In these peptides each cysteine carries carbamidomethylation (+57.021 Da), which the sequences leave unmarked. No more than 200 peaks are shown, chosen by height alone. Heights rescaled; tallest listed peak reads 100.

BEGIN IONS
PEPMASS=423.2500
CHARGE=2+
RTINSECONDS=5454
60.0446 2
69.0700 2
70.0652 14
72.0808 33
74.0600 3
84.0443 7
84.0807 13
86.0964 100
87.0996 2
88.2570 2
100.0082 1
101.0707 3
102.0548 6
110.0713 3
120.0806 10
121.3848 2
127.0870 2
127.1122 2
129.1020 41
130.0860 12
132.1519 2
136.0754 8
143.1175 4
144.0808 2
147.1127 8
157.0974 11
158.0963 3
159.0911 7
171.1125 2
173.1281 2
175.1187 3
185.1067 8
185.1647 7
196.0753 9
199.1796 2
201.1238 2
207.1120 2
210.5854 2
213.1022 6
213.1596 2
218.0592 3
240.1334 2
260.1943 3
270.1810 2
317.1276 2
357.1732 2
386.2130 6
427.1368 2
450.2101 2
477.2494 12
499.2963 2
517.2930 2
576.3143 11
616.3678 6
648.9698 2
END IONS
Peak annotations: imm. V = 72.0808 | imm. K-NH3 = 84.0807 | imm. L/I = 86.0964 | imm. L/I M+1 = 87.0996 | a_2 = 129.1020 | y_1-NH3 = 130.0860 | y_1 = 147.1127 | b_2 = 157.0974 | internal VL-CO = 185.1647 | internal VL = 213.1596 | internal GC = 218.0592 | y_2 = 260.1943 | b_3 = 270.1810 | internal VGC = 317.1276 | y_4 = 477.2494 | y_5 = 576.3143
Candidate: GVLVGCLK
Confidence: good, 95%
Formula: C37H68N10O10S
Calculated mass: 844.4841 Da
Cleavages seen: 5 of 7

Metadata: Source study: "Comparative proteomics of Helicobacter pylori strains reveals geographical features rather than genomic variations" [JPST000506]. The sample: organism: Helicobacter pylori. The protease here was trypsin.